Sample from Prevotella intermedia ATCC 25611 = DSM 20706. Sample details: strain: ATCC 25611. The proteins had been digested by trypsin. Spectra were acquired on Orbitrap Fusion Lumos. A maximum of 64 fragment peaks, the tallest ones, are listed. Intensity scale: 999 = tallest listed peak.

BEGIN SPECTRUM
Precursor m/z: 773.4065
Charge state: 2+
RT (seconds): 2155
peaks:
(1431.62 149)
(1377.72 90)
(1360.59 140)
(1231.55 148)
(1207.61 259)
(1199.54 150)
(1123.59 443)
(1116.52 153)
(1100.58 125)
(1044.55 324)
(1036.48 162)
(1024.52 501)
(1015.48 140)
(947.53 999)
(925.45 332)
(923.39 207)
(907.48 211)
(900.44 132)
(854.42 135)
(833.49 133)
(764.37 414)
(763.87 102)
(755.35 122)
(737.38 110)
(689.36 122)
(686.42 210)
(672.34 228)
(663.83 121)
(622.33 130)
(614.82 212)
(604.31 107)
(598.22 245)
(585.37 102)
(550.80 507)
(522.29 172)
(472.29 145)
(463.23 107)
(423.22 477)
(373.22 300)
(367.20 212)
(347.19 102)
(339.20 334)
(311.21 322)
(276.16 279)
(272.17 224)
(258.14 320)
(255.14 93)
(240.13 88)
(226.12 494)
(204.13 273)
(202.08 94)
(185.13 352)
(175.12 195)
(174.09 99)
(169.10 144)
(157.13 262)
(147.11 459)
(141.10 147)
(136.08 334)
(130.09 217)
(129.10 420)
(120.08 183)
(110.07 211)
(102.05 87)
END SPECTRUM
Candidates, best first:
* (+26)-AAGLYHNTAVVFEK, fairly confident
Measured neutral mass: 1544.798 Da
Order not shown by the fragments: A1-A2, N7-T8
Marked peaks: 1024.52 is b_10, 226.12 is b_3, 423.22 is y_3, 147.11 is y_1, 1123.59 is b_11, 129.10 is y_1-H2O, 136.08 is Imm-Y, 339.20 is b_4, 925.45 is b_9, 1044.55 is y_9, 311.21 is a_4, 258.14 is y_2-H2O, 276.16 is y_2, 1207.61 is y_10, 130.09 is y_1-NH3, 907.48 is y_8, 110.07 is Imm-H, 120.08 is Imm-F, 522.29 is y_4, 141.10 is a_2, 169.10 is b_2, 854.42 is b_8, 689.36 is y_12 2+, 604.31 is y_10 2+, 463.23 is b_9 2+, 1377.72 is y_12, 102.05 is Imm-E